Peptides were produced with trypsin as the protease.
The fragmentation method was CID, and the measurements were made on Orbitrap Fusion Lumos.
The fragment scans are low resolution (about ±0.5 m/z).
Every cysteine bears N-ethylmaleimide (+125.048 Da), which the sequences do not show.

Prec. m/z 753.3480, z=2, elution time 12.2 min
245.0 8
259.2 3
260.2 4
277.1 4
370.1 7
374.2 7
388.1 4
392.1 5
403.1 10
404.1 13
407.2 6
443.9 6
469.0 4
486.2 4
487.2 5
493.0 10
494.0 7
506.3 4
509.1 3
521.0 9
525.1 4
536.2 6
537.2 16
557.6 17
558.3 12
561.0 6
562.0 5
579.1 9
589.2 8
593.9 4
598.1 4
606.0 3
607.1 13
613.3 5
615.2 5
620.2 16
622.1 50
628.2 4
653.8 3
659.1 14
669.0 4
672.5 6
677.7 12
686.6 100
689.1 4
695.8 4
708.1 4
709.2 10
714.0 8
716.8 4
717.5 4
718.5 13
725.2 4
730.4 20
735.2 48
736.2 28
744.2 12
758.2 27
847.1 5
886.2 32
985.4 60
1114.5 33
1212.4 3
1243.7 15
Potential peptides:
  RHTYTVQVEEED [99%]
Mods: none
Elemental formula: C63H96N18O25
Error: +1.4 ppm
Intensity explained: 54%
Neutral mass: 1504.681 Da
Fragment ions:
245.0,y2-18
277.1,b2-17
374.2,y3-18
392.1,y3
521.0,y4
558.3,b4
620.2,y5
622.1,b10^2
659.1,b5
686.6,b11^2
730.4,a6 or y6-18
744.2,prec-18^2
758.2,b6
886.2,b7
985.4,b8
1114.5,b9
1212.4,y10
1243.7,b10